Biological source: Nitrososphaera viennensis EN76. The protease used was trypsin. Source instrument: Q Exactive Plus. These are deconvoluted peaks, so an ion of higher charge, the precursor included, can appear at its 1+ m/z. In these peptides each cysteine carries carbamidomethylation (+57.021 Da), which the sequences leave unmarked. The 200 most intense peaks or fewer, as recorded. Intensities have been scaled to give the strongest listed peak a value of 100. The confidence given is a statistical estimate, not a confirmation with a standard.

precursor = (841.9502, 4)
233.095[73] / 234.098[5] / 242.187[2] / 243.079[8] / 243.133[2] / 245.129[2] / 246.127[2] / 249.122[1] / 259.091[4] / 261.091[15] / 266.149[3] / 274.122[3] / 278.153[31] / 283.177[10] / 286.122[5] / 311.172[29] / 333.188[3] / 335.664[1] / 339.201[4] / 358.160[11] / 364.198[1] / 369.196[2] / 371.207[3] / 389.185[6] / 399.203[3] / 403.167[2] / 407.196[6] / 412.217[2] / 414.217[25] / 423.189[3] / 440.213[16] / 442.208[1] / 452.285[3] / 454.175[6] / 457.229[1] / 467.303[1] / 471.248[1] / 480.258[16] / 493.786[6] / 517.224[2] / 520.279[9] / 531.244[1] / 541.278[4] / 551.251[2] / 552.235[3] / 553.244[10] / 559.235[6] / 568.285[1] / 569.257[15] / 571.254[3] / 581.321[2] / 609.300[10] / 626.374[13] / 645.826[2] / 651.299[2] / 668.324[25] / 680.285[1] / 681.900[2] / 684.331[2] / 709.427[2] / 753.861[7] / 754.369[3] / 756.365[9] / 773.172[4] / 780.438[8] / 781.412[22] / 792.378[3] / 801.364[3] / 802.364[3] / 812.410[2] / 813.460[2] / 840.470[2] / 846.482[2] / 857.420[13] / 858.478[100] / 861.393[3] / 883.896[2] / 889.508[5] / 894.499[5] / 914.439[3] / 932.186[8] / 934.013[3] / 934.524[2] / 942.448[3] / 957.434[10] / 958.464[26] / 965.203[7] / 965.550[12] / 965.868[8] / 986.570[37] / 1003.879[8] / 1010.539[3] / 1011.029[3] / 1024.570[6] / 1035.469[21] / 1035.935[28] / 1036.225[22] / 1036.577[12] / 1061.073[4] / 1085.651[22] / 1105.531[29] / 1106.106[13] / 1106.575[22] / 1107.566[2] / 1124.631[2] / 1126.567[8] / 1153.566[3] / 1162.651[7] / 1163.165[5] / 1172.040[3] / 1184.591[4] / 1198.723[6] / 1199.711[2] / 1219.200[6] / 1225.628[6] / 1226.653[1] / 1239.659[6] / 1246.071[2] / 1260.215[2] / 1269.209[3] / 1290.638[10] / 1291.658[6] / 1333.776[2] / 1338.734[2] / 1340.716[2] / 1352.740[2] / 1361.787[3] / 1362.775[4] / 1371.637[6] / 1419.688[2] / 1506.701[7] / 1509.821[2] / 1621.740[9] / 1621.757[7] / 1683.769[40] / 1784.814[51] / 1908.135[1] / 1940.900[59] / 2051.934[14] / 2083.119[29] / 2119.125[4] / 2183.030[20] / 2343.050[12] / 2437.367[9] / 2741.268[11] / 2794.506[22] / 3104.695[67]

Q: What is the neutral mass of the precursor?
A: 3363.772 Da, from (m/z − 1.00728) × 4.

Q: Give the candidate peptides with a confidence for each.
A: EMPNVEEVIIKTDTKEFYLVKPQIIEMK - 99%

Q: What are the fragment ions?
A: 858.48 y(7), 233.10 a(2), 3104.70 y(26), 986.57 y(8), 278.15 y(2), 311.17 internal PNV, 2083.12 y(17), 668.32 internal PNVEEV, 1085.65 y(9), 2794.51 y(23), 440.21 internal PNVE, 261.09 b(2), 569.26 internal PNVEE, 1106.11 y(18)(2+), 358.16 internal VEE, 553.24 b(5)-18, 520.28 y(4), 2437.37 y(20), 932.19 y(23)(3+), 243.08 b(2)-18, 965.20 y(24)(3+), 1162.65 y(19)(2+), 454.18 b(4)-18, 1219.20 y(20)(2+), 389.19 y(3)-18, 407.20 y(3), 1198.72 y(10), 493.79 y(8)(2+), 234.10 a(2) iso1, 339.20 internal PQI, 571.25 b(5), 1361.79 y(11), 934.01 y(15)(2+), 452.29 internal PQII, 1260.22 y(21)-17(2+), 471.25 internal EEVI, 442.21 internal MPNV, 457.23 internal VEEV

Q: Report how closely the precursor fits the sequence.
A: The theoretical value, m/z 841.9500, yields a relative error of +0.2 ppm.